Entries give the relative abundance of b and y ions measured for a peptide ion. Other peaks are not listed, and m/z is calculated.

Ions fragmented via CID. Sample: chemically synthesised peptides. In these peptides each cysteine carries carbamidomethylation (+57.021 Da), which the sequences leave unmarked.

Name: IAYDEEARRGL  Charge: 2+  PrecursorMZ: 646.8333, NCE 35
286.685 5 y5++
345.224 5 y3+
351.206 6 y6++
415.728 32 y7++
463.219 2 b4+
473.241 3 y8++
501.326 2 y4+
552.775 9 b9++
554.773 5 y9++
572.363 21 y5+
581.286 15 b10++
590.291 100 y10++
592.261 2 b5+
701.405 3 y6+
721.304 1 b6+
830.448 2 y7+
945.475 1 y8+
948.442 2 b8+

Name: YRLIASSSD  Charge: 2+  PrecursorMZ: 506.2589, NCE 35
221.077 37 y2+
308.109 27 y3+
309.192 2 b5++
320.172 15 b2+
395.141 41 y4+
396.224 7 b7++
424.727 2 y8++
433.256 20 b3+
439.740 66 b8++
466.178 73 y5+
546.340 100 b4+
579.262 7 y6+
617.377 98 b5+
692.346 22 y7+
704.409 73 b6+
791.441 66 b7+
878.473 34 b8+

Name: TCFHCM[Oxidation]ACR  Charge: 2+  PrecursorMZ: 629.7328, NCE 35
262.086 24 b2+
273.610 2 b4++
335.150 17 y2+
353.625 2 b5++
406.187 17 y3+
409.154 18 b3+
425.659 41 y6++
427.143 3 b6++
462.662 2 b7++
499.194 87 y7++
546.213 63 b4+
553.222 45 y4+
579.209 39 y8++
706.244 21 b5+
713.253 100 y5+
850.312 79 y6+
853.279 13 b6+
924.316 18 b7+
997.380 83 y7+
1084.347 15 b8+

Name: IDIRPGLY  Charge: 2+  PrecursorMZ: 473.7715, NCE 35
182.081 48 y1+
229.118 40 b2+
295.165 17 y2+
303.174 1 y5++
326.692 3 b6++
342.202 9 b3+
352.187 1 y3+
359.716 6 y6++
383.235 34 b7++
417.229 8 y7++
449.239 83 y4+
498.303 81 b4+
595.356 2 b5+
605.341 32 y5+
652.378 6 b6+
718.425 100 y6+
765.462 79 b7+
833.452 27 y7+

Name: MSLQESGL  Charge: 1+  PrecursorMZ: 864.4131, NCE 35
276.155 4 y3+
332.164 8 b3+
405.198 9 y4+
460.222 55 b4+
533.257 38 y5+
589.265 100 b5+
646.341 48 y6+
676.297 81 b6+
733.373 77 y7+